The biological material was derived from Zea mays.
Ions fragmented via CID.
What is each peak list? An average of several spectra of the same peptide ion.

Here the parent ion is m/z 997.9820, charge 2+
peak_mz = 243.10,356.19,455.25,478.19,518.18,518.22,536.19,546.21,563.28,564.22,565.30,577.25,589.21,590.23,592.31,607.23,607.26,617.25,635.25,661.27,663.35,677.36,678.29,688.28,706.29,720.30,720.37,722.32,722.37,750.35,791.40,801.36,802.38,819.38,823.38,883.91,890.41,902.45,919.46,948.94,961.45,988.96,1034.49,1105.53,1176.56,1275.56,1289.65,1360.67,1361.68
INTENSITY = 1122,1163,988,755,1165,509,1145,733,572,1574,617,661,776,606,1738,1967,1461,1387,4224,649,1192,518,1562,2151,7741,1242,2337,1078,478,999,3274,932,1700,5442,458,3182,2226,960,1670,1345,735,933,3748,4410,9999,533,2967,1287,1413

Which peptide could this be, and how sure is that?
VEYGDAAIAADQAGAHVISH [0.99]

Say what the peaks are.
{"y12": 1176.56, "b7": 706.29, "b8": 819.38, "y11": 1105.53, "b6": 635.25, "y10": 1034.49, "y8": 791.40, "y18^2": 883.91, "y13": 1289.65, "y7": 720.37, "b9": 890.41, "b7-H2O": 688.28, "y5": 592.31, "y17^2": 802.38, "y9": 919.46, "b5": 564.22, "a7": 678.29, "a6": 607.26, "y14 M+1": 1361.68, "b6-H2O": 617.25, "y14": 1360.67, "y6": 663.35, "y3": 356.19, "y2": 243.10, "y4": 455.25, "prec-H2O^2": 988.96, "b8-H2O": 801.36, "b10": 961.45, "b5-H2O": 546.21, "b13": 1275.56}

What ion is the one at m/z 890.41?
The signal at m/z 890.41 corresponds to b9, namely the first 9 residues (VEYGDAAIA), charge 1+.

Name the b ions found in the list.
b5, b6, b7, b8, b9, b10 and b13.

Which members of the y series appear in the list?
y2, y3, y4, y5, y6, y7, y8, y9, y10, y11, y12, y13, y14, y17 and y18.